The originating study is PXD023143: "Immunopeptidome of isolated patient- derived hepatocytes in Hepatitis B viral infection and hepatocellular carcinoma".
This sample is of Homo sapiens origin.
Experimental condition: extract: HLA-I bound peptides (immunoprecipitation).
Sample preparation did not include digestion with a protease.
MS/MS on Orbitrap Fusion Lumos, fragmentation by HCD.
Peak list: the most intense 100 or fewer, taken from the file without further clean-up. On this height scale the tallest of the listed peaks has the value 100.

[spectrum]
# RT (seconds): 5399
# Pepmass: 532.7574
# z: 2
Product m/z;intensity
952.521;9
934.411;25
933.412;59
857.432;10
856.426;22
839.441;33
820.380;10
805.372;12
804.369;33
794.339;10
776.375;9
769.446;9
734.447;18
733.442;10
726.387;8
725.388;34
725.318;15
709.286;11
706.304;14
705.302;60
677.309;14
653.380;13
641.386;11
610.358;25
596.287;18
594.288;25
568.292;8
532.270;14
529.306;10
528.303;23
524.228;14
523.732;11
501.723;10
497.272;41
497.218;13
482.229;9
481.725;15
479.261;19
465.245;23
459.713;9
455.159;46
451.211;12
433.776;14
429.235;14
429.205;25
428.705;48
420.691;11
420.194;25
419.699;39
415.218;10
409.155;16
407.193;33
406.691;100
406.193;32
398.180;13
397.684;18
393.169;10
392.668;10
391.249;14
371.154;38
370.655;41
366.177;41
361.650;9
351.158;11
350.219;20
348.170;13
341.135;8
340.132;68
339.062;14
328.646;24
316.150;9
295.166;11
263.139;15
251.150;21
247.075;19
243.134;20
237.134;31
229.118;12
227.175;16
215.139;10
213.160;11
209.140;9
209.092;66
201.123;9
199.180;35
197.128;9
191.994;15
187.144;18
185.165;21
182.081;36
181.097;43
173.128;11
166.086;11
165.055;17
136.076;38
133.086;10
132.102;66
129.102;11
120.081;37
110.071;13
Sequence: [-17.0265]-QPMDIHVEL (99%)
PTMs: cyclisation to pyroglutamate on the N-terminus; Monoisotopic mass: 1063.5008 Da; Intensity explained: 38%; Bond coverage: 7 of 8; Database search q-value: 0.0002; Protein match: Intermembrane lipid transfer protein VPS13C (VPS13C, Q709C8); Position in protein: 782-790; Taxon: Homo sapiens; Residues the ladder does not order: Q1-P2
Labelled peaks:
y1 +L 132.102
y4 +HVE 497.272
y5 +I 610.358
y6 +D 725.388
y7 +M 856.426
b2 +[-17.0265]-QP 209.092
b3 +M 340.132
b4 +D 455.159
b6 +IH 705.302
b7 +V 804.369
b8 +E 933.412
y2-H2O 243.134
y4-H2O 479.261
a2 181.097
a6 677.309
a7 776.375
internal IHV 350.219
internal DIH 366.177
internal DIHV 465.245
internal MDIH 497.218
imm. H 110.071
b3 13C 341.135
b6 13C 706.304
y6 13C 726.387
b7 13C 805.372
y7 13C 857.432
b8 13C 934.411